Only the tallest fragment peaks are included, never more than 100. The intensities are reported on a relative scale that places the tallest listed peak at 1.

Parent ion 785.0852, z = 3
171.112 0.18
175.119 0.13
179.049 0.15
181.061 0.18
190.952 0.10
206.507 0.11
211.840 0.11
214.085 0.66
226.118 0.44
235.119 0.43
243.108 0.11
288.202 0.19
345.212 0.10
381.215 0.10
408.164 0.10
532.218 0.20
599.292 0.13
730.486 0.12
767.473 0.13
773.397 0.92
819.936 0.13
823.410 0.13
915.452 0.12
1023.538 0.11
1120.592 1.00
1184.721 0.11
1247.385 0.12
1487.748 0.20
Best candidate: VKPTVNQVETHPHLPQMELR
Conf.: highly likely, 90%
Competing matches: none found
Mods: none
Calculated monoisotopic mass: 2352.2372 Da
Precursor error: -1.5 ppm
Explained intensity: 39%
Bond coverage: 6 of 19
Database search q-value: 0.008
From protein: D-arabinose dehydrogenase [NAD(P)+] heavy chain (ARA1, P38115)
Location: 208-227
Taxon: Saccharomyces cerevisiae
Explained peaks:
- 175.119: y1
- 288.202: y2
- 773.397: y6
- 1023.538: y8
- 1120.592: y9
- 1487.748: y12

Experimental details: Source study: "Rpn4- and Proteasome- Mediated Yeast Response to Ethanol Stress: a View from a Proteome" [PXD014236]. The sample under study is from Saccharomyces cerevisiae. Sample conditions: medium: YPD. Proteolytic enzyme: trypsin. MS/MS acquired on Q Exactive HF.